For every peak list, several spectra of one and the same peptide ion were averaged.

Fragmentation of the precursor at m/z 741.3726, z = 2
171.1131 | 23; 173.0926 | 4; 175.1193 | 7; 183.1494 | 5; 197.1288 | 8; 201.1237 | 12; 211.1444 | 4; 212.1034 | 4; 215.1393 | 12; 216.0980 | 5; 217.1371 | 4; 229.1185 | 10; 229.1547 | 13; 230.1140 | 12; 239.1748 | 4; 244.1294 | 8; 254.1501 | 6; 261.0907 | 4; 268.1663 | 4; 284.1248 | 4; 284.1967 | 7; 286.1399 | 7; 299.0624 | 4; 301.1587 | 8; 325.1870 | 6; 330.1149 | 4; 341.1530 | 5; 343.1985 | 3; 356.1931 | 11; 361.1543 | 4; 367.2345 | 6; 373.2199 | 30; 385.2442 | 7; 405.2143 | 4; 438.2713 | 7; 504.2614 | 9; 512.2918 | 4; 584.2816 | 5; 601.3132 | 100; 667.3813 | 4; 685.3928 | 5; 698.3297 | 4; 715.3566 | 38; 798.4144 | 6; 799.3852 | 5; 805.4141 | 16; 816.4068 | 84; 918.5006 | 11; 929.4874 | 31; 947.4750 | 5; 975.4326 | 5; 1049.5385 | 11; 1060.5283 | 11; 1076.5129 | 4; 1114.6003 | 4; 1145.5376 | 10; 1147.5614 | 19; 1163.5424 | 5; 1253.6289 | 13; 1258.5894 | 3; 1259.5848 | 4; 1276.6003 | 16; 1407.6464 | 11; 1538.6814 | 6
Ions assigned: 805.4141 = y7, 918.5006 = y8 +L, 1049.5385 = y9 +M, 1253.6289 = y11 +GF, 229.1185 = b2 +VE, 286.1399 = b3 +G, 201.1237 = a2
First choice: VEGFMLGELDMLK (confidence 0.90)
Modified residues: none
Monoisotopic mass: 1480.7306 Da
Backbone bonds with an ion: 5 of 12
From protein: Signal transduction histidine-protein kinase BarA (barA, P0AEC5)
Location: 225-237
Organism: Escherichia coli
Order taken from the database: V1-E2, G7-K13

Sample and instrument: Species sampled: Escherichia coli. Frag. method: HCD.